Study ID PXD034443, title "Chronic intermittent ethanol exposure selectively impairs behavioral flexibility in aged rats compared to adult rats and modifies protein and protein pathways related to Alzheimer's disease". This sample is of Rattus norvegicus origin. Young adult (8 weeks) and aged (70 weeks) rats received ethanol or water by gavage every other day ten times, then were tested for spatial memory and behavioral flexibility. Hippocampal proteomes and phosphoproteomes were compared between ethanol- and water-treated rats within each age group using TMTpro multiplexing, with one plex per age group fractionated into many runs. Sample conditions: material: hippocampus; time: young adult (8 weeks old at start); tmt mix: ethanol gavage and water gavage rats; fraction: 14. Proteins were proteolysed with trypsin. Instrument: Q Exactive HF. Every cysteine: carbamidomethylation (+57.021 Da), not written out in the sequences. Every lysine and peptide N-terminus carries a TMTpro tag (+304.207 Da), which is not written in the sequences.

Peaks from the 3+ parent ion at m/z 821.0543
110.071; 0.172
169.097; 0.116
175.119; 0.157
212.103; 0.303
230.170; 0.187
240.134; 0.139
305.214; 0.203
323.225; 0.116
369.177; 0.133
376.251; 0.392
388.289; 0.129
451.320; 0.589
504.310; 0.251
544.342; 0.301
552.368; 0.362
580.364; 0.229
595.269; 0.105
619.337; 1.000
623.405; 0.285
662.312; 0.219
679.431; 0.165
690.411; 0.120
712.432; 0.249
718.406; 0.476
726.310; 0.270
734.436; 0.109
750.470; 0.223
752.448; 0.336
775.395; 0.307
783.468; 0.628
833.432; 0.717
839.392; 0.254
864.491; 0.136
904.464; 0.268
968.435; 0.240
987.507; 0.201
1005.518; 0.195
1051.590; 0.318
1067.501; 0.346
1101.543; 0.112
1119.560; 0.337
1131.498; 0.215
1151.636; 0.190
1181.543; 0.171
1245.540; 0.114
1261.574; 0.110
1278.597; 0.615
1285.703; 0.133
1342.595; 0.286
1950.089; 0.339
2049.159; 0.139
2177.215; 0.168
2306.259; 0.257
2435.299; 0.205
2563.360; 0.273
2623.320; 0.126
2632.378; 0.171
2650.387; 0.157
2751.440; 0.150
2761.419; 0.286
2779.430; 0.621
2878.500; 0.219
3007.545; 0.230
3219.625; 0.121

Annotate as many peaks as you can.
175.12	y1
595.27	y4
726.31	y5
839.39	y6
968.44	y7
1131.50	y8
1245.54	y9
1342.60	y10
376.25	b1
504.31	b2
619.34	b3
718.41	b4
833.43	b5
904.46	b6
1005.52	b7
1119.56	b8
662.31	y5-CH4SO
775.40	y6-CH4SO
1067.50	y8-CH4SO
1181.54	y9-CH4SO
1278.60	y10-CH4SO
987.51	b7-H2O
1101.54	b8-H2O
690.41	a4
305.21	whole tag

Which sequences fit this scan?
1) AQDVDATNPNYEIMCM[Oxidation]IR (prob. 98%)

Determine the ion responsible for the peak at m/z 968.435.
That peak, m/z 968.435, is y7: the last 7 residues (EIMCMIR), charge 1+.